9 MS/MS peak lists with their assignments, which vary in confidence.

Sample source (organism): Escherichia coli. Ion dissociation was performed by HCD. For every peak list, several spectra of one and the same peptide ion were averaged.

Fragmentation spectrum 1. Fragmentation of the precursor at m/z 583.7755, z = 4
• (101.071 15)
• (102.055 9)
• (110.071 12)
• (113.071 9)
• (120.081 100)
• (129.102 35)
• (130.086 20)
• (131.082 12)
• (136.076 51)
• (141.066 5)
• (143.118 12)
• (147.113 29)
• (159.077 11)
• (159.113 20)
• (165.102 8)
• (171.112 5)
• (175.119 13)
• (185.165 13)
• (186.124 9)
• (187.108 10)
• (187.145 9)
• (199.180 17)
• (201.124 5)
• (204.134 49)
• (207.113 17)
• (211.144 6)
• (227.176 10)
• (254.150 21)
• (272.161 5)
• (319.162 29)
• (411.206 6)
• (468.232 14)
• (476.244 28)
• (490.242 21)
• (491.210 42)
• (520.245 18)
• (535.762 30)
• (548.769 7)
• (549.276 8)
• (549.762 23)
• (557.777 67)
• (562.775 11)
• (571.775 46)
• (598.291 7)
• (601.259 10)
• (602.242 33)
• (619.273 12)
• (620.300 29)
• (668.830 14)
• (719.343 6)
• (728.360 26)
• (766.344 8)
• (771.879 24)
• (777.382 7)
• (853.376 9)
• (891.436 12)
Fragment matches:
147.113  y1 +K
204.134  y2 +G
319.162  y3 +D
491.210  y5 +GD
619.273  y6 +Q
766.344  y7 +F
853.376  y8 +S
159.077  b2 +GT
272.161  b3 +L
129.102  y1-H2O
130.086  y1-NH3
186.124  y2-H2O
187.108  y2-NH3
601.259  y6-H2O
602.242  y6-NH3
141.066  b2-H2O
254.150  b3-H2O
131.082  a2
199.180  internal LL-CO
227.176  internal LL
101.071  imm Q
102.055  imm E
120.081  imm F
136.076  imm Y
Ranked matches:
1. GTLLVGM[Oxidation]EGTYPPFSFQGDDGK, probability 0.90
Modifications: oxidation on M7; Order taken from the database: G1-T2, L4-F14, G18-D19

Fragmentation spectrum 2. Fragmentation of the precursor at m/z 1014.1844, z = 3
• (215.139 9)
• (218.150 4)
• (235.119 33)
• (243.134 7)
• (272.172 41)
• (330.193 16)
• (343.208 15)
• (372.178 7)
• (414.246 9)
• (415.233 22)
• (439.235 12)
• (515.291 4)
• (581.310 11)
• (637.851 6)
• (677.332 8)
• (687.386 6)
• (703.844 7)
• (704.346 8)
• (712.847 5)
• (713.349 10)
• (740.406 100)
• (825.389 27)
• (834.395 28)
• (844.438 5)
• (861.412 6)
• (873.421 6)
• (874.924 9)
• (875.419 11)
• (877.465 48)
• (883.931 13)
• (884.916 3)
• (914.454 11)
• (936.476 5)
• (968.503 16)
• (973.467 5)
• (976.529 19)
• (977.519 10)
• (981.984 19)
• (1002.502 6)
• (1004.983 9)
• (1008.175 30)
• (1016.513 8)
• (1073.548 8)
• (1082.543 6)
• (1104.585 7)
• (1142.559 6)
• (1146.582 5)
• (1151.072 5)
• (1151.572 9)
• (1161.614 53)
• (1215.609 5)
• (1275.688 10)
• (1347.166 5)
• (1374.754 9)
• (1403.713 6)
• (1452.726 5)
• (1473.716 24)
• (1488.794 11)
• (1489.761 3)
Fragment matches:
343.208  y3 +PAR
414.246  y4 +A
515.291  y5 +T
740.406  y7 +PQ
877.465  y8 +H
439.235  y8++
976.529  y9 +V
1104.585  y10 +Q
1161.614  y11 +G
581.310  y11++
637.851  y12++ +I
687.386  y13++ +V
1488.794  y14 +D
844.438  y16++ +AQ
1016.513  y19++ +SQE
1146.582  y21++ +FL
1347.166  y24++ +YTH
1403.713  y25++ +I
968.503  y26+++ +P
235.119  b2 +HP
677.332  b11++
712.847  b12++ +A
834.395  b14++ +QD
883.931  b15++ +V
1082.543  b19++
1151.072  b20++ +H
330.193  b3-H2O
703.844  b12-H2O++
704.346  b12-NH3++
825.389  b14-H2O++
874.924  b15-H2O++
875.419  b15-NH3++
1073.548  b19-H2O++
1142.559  b20-NH3++
1008.175  precursor-H2O+++
977.519  y9 13C
1151.572  b20++ 13C
Ranked matches:
1. HPIYTHFLSQEAQDVIGQVHPQTAPAR, probability 0.99
Modifications: none; Order taken from the database: Y4-H6, F7-L8, S9-E11, P21-Q22, P25-R27

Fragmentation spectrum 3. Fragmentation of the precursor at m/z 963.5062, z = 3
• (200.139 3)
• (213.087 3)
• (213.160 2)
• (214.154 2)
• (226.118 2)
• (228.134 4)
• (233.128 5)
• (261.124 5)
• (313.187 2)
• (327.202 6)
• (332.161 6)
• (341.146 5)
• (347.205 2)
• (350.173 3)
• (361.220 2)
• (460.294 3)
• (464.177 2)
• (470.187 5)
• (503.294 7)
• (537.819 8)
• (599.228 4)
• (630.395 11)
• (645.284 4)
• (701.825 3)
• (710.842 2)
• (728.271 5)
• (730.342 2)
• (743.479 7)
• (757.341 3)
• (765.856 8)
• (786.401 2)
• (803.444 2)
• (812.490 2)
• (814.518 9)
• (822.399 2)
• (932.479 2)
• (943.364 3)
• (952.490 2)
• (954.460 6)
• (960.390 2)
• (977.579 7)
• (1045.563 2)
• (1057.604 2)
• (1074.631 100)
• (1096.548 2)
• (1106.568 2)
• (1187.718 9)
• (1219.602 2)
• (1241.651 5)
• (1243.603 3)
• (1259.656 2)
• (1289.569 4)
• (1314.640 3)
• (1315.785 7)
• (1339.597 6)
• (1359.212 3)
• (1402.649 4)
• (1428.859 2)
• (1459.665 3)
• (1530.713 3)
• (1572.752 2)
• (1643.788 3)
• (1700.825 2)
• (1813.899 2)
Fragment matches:
347.205  y3 +ATR
460.294  y4 +I
630.395  y6 +GI
743.479  y7 +L
814.518  y8 +A
977.579  y9 +Y
1074.631  y10 +P
537.819  y10++
1187.718  y11 +I
1315.785  y12 +Q
1428.859  y13 +I
1057.604  y10-NH3
213.087  internal PD
233.128  internal PY-CO
261.124  internal PY
313.187  internal AIQ
332.161  internal PYA
341.146  internal PDQ
470.187  internal PDQE
599.228  internal PDQEE
728.271  internal PDQEEE
Ranked matches:
1. GIPDQEEETN[Deamidated]KFAIQIPYALGIIATR, probability 0.90
Modifications: deamidation on N10; Order taken from the database: G1-A13, G21-I22, A24-R26

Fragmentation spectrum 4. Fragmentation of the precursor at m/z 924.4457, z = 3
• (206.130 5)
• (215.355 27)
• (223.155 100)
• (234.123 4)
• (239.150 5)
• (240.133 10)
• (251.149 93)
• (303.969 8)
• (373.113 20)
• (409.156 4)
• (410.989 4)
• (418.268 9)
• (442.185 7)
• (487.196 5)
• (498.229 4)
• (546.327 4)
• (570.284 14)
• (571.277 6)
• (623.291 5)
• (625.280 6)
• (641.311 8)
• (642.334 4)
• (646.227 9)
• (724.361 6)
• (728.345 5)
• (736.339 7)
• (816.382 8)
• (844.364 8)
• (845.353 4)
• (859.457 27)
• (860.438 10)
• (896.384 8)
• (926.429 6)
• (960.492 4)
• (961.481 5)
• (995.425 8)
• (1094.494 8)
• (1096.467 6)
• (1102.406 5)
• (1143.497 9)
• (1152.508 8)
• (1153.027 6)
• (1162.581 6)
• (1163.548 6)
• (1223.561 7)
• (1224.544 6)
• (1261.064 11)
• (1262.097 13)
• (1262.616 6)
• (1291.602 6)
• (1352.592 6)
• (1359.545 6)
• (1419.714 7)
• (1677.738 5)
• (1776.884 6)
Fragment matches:
418.268  y4
546.327  y5 +Q
859.457  y8 +PSE
960.492  y9 +T
1162.581  y11 +TT
1291.602  y12 +E
1419.714  y13 +K
1776.884  y16 +VEE
1261.064  y22++
251.149  b2 +HL
736.339  b6
896.384  b7 +C[Carbamidomethyl]
995.425  b8 +V
498.229  b8++
1094.494  b9 +V
1223.561  b10 +E
1352.592  b11 +E
223.155  a2
373.113  internal PC[Carbamidomethyl]D
442.185  internal PSEQ
570.284  internal PSEQK
646.227  internal PC[Carbamidomethyl]DIC[Carbamidomethyl]
961.481  y9 13C
Ranked matches:
1. HLPC[Carbamidomethyl]DIC[Carbamidomethyl]VVEEKETTTPSEQKASL, probability 0.99
Modifications: carbamidomethylation on C4 and carbamidomethylation on C7; Order taken from the database: H1-L2, P3-I6, P17-E19, K21-L24

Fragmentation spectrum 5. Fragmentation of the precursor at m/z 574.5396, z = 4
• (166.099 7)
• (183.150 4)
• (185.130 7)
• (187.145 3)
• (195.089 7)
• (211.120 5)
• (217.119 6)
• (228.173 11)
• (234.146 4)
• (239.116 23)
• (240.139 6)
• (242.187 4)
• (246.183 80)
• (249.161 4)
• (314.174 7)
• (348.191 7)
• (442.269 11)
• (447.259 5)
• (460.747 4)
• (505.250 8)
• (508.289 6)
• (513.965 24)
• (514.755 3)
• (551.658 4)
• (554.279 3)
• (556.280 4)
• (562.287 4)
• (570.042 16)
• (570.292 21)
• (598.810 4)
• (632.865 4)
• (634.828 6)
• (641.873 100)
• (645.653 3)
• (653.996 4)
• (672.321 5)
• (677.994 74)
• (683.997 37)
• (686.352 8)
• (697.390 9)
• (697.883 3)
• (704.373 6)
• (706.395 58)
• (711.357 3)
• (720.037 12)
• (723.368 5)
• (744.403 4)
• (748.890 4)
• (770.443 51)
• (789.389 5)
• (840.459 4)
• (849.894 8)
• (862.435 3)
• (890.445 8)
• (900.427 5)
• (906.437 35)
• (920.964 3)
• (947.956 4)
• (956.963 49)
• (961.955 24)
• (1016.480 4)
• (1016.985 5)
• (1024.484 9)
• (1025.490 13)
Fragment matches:
246.183  y2 +VK
634.828  y11++
686.352  y18+++
720.037  y19+++ +T
239.116  b2 +HT
562.287  b15+++
645.653  b17+++ +YS
1025.490  b18++ +D
683.997  b18+++
228.173  y2-H2O
505.250  b9-H2O++
1016.480  b18-H2O++
1016.985  b18-NH3++
211.120  a2
570.042  precursor-H2O++++
570.292  precursor-H2O++++ 13C
Ranked matches:
1. HTLAFRDADGTTRLEYSDVK, probability 0.90
Modifications: none; Order taken from the database: L3-D9, G10-E15, Y16-S17, V19-K20

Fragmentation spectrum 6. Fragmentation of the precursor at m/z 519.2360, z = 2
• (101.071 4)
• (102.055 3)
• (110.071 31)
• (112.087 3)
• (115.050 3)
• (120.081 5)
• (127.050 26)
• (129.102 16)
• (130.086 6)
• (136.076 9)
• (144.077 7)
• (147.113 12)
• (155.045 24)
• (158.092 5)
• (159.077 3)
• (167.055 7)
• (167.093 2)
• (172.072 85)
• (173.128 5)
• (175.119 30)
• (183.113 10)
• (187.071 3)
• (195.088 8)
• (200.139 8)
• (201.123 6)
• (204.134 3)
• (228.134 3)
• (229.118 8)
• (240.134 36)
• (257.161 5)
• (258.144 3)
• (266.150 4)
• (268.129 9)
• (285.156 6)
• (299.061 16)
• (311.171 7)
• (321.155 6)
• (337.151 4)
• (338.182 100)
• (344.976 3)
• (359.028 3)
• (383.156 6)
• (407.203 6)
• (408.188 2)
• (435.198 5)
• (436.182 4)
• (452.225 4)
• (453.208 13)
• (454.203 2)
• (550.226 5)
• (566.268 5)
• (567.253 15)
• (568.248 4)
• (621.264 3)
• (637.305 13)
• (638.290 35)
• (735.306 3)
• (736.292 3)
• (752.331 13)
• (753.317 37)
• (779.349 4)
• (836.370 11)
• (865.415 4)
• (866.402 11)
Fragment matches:
175.119  y1 +R
338.182  y2 +Y
453.208  y3 +N[Deamidated]
567.253  y4 +N
638.290  y5 +A
753.317  y6 +D
866.402  y7 +L
172.072  b2 +GN
285.156  b3 +L
158.092  y1-NH3
321.155  y2-NH3
435.198  y3-H2O
436.182  y3-NH3
550.226  y4-NH3
621.264  y5-NH3
735.306  y6-H2O
736.292  y6-NH3
155.045  b2-NH3
268.129  b3-NH3
383.156  b4-NH3
144.077  a2
257.161  a3
159.077  internal DA-CO
187.071  internal DA
200.139  internal NL-CO
201.123  internal LD-CO
228.134  internal NL
229.118  internal LD
112.087  imm R-NH3
136.076  imm Y
454.203  y3 13C
568.248  y4 13C
Ranked matches:
1. GNLDANN[Deamidated]YR, probability 0.90
2. GNLDAN[Deamidated]NYR, probability 0.05
Modifications: deamidation on N7; Order taken from the database: G1-N2

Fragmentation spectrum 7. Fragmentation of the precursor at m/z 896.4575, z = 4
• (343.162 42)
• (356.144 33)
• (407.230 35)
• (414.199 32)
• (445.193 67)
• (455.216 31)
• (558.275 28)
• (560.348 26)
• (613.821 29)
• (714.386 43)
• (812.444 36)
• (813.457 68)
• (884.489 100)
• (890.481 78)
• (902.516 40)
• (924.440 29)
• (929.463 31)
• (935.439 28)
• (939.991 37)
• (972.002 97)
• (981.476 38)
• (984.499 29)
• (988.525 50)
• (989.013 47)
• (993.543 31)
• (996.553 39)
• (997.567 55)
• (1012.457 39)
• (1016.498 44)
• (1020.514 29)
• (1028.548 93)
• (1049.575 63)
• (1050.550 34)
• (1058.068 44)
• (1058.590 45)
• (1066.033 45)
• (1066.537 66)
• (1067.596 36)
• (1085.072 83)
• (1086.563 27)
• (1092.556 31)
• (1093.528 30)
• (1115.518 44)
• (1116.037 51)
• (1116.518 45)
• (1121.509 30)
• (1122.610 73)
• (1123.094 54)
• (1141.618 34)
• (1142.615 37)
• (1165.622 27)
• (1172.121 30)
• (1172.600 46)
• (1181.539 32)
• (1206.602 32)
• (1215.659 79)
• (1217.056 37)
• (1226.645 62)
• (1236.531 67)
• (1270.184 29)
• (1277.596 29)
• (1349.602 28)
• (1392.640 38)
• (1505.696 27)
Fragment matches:
407.230  y3 +IM[Oxidation]K
972.002  y16++
1028.548  y17++ +L
1085.072  y18++ +I
1141.618  y19++ +I
1016.498  b28+++
939.991  y16-CH4SO++
Ranked matches:
1. GMTPEEVEATGAQIILGNTFHLWLRPGQEIM[Oxidation]K, probability 0.60

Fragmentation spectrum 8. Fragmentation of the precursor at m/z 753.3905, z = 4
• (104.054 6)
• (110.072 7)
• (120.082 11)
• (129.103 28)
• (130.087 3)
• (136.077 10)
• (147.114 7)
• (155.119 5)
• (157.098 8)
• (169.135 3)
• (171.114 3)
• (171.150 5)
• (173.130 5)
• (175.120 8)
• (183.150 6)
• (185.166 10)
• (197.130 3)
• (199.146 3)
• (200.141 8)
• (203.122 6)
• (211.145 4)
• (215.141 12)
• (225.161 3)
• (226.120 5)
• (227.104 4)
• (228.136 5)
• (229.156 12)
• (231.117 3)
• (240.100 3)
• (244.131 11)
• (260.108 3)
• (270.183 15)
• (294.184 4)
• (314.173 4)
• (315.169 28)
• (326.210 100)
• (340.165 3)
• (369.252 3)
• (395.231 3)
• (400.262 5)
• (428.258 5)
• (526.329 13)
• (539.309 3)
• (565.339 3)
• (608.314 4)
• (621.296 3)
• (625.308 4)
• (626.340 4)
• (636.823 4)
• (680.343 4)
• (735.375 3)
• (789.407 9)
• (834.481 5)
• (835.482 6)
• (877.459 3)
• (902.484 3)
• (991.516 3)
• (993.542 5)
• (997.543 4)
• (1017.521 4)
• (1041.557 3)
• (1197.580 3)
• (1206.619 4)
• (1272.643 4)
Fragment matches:
147.114  y1 +K
294.184  y2 +F
395.231  y3 +T
565.339  y5 +VA
877.459  y16++
991.516  y18++ +LD
157.098  b2 +GV
270.183  b3 +L
369.252  b4 +V
130.087  y1-NH3
129.103  a2
104.054  imm M
120.082  imm F
Ranked matches:
1. GVLVVMN[Deamidated]DTVLDGRDVTKTNTTDVATFK, probability 0.85
2. GVLVVMNDTVLDGRDVTKTN[Deamidated]TTDVATFK, probability 0.05
Modifications: deamidation on N7; Order taken from the database: G1-V2, V5-V10, L11-D12, G13-D23, V24-A25

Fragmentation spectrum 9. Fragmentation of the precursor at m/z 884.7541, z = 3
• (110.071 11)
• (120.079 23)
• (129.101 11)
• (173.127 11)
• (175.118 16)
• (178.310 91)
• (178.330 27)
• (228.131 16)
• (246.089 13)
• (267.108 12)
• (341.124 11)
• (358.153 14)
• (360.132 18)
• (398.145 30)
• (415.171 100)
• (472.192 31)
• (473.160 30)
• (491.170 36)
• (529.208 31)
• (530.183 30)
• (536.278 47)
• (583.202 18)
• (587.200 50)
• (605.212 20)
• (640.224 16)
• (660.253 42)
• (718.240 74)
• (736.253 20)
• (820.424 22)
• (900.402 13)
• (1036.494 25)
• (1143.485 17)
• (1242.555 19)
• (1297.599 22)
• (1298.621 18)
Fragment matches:
175.118  y1 +R
536.278  y4 +PYT
820.424  y7 +ANV
1036.494  y9 +TD
1297.599  y11 +NF
267.108  b2 +HE
900.402  b7
1143.485  b10 +GN[Deamidated]A
1242.555  b11 +V
110.071  imm H
120.079  imm F
1298.621  y11 13C
Ranked matches:
1. HEFPNFQGN[Deamidated]AVINFTDANVPYTR, probability 0.80
2. HEFPN[Deamidated]FQGNAVINFTDANVPYTR, probability 0.10